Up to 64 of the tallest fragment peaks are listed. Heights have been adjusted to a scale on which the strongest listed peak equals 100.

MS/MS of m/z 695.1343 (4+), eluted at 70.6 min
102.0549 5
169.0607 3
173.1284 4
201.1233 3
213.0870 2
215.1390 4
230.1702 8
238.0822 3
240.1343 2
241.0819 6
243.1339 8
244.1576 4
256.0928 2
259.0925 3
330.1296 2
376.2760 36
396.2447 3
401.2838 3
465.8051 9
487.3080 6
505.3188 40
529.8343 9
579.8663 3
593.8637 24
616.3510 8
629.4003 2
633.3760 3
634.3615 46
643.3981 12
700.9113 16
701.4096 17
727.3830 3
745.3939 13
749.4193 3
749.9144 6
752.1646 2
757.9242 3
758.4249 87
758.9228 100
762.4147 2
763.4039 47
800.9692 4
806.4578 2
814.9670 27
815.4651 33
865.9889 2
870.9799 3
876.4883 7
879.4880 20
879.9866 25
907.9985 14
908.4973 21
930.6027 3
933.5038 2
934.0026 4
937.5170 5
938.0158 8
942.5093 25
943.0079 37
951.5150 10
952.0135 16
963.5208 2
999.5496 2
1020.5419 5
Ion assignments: y1 = 376.2760; y2 = 505.3188; y3 = 634.3615; y4 = 763.4039; y5 = 876.4883; y6 = 963.5208; y7 = 1020.5419; b3++ = 401.2838; b4 = 930.6027; b4++ = 465.8051; b5++ = 529.8343; b6++ = 593.8637; b7++ = 643.3981; b8++ = 700.9113; b9++ = 758.4249; b10++ = 814.9670; b11++ = 879.4880; b12++ = 907.9985; b13++ = 951.5150; y2-H2O = 487.3080; y2-H2O++ = 244.1576; y3-H2O = 616.3510; y4-H2O = 745.3939; b9-H2O++ = 749.4193; b9-NH3++ = 749.9144; b10-NH3++ = 806.4578; b11-NH3++ = 870.9799; b13-H2O++ = 942.5093; b13-NH3++ = 943.0079; b14-NH3++ = 999.5496; int(SL-CO) = 173.1284; int(SL) = 201.1233; int(LE-CO) = 215.1390; int(EQ(deam)-H2O) = 241.0819; int(LE) = 243.1339; int(EQ(deam)) = 259.0925; int(VDD) = 330.1296; imm E = 102.0549; whole tag = 230.1702; b8++ isotope = 701.4096; b9++ isotope = 758.9228; b10++ isotope = 815.4651; b11++ isotope = 879.9866; b12++ isotope = 908.4973; b13++ isotope = 952.0135
Possible sequences:
1. (tmt)-TK(tmt)LEQQVDDLEGSLEQ(deam)EK(tmt), 98%
Modifications: a TMT 6/10/11-plex tag on the N-terminus, a TMT 6/10/11-plex tag on K2, deamidation on Q16 and a TMT 6/10/11-plex tag on K18 | Chemical formula: C111[13C]12H204N25[15N]3O43 | Error: +4.7 ppm | Intensity explained: 93% | Cleavages seen: 15 of 17 | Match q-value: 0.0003 | Residues the ladder does not order: T1-L3

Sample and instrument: The analysed material came from Mus musculus. Conditions of this sample: strain: C57BL/6J; material: quadriceps muscle; extract: TiO2 phosphopeptide enrichment (acetyl-lysine flow-through); sex: male; mixed groups: young, aged, aged + Corylin, pooled reference. Digestion protease: trypsin. Spectrometer: Orbitrap Fusion Lumos.